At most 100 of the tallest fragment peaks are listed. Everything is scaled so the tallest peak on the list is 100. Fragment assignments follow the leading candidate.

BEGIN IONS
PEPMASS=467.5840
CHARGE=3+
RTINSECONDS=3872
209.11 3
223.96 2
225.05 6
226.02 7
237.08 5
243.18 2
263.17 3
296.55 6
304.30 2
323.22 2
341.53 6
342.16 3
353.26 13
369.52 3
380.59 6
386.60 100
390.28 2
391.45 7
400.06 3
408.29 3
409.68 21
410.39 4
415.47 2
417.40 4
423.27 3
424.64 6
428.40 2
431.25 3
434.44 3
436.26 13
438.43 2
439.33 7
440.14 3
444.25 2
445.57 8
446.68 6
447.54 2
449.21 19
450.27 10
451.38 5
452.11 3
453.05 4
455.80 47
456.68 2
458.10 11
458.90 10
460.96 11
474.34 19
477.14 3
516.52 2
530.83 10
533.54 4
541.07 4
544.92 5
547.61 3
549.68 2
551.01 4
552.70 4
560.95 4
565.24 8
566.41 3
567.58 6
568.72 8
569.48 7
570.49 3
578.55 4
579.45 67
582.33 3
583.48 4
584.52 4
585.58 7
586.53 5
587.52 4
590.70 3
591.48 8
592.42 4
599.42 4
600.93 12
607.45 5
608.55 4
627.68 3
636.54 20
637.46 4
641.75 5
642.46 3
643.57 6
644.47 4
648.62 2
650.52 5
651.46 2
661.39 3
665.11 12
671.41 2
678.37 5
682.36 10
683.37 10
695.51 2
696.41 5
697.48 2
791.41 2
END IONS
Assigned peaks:
  390.28 y3
  353.26 y6(2+)
  409.68 y7(2+)
  474.34 y8(2+)
  530.83 y9(2+)
  579.45 y10(2+)
  386.60 y10(3+)
  636.54 y11(2+)
  696.41 b6
  436.26 b4-18
  565.24 b5-18
  566.41 b5-18 iso1
  697.48 b6 iso1
Putative peptide: ENPLELLDSSKR - 99%
PTMs: none; Chemical formula: C59H101N17O22; Theoretical neutral mass: 1399.7307 Da; Error: -0.4 ppm; Intensity explained: 38%; Backbone bonds with an ion: 7 of 11; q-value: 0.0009; From protein: Inositol-5'-monophosphate dehydrogenase (IMP dehydrogenase) (IMPDH) (IMPD) (guaB, Q185K9); Protein's organism: Clostridioides difficile; Measured neutral mass: 1399.730 Da; Order not fixed by the main ion series: L7-S9, S10-R12

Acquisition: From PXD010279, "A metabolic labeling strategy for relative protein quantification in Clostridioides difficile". Species sampled: Clostridioides difficile 630. The sample: strain: 630Δerm; material: cells; extract: cytosolic protein fraction; medium: brain heart infusion (BHI) complex medium; time: late exponential phase; internal standard: 15N-labelled cells grown on 15N-CDCM. The proteins were cleaved with trypsin. Which instrument and fragmentation? LTQ Orbitrap Velos and CID. Fragment m/z values are accurate only to about 0.5.